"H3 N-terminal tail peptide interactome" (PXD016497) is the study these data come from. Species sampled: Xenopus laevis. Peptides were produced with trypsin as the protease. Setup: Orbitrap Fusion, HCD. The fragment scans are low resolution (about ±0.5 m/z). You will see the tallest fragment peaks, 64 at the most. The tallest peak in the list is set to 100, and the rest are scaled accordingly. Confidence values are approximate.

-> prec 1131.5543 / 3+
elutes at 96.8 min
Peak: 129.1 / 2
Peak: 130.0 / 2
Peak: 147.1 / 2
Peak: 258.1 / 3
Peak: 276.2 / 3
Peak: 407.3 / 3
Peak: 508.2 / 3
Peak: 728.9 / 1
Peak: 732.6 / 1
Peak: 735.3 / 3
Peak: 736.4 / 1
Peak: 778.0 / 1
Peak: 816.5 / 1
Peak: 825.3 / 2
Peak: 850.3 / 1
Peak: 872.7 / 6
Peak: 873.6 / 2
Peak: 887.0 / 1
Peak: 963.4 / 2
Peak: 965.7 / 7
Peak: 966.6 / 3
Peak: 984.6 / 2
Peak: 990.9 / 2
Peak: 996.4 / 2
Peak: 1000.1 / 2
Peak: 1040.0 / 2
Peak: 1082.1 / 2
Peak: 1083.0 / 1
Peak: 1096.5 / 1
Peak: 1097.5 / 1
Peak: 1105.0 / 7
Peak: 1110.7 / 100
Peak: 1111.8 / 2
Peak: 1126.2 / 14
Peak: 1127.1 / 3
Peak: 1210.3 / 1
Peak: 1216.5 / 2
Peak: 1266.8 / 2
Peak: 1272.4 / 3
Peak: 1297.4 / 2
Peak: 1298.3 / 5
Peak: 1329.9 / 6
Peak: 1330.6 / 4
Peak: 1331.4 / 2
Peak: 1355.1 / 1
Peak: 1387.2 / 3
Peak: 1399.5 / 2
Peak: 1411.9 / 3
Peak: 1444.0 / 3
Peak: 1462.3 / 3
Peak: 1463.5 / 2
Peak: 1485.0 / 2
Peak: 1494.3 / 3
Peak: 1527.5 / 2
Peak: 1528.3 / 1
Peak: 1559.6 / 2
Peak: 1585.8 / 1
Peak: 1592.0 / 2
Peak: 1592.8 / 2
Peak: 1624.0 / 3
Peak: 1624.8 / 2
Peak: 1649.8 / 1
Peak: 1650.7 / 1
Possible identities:
* FEM[Oxidation]EQNLRQGVDADINGLRQVLDNLTMEK 0.90
PTMs: oxidation on M3; Molecular formula: C142H234N42O50S2; Theoretical neutral mass: 3391.6500 Da; Precursor mass error: -2.6 ppm; Explained intensity: 21%; Bonds covered: 8 of 28; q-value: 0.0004; From protein: Keratin, type I cytoskeletal 9 (KRT9, P35527); Residues: 243-271; Observed mass: 3391.641 Da; Order not fixed by the main ion series: F1-D12, A13-D14, I15-L22, N24-L25
Peaks accounted for: 965.7 (y_17^2) | 1329.9 (b_23^2) | 872.7 (y_15^2) | 1330.6 (b_11-H2O) | 735.3 (y_6) | 276.2 (y_2) | 258.1 (y_2-H2O) | 1272.4 (b_22^2) | 407.3 (y_3) | 508.2 (y_4) | 1411.9 (y_25-H2O^2) | 129.1 (y_1-H2O) | 147.1 (y_1) | 996.4 (b_26^3) | 1649.8 (b_14) | 736.4 (y_6 isotope) | 1650.7 (b_14 isotope)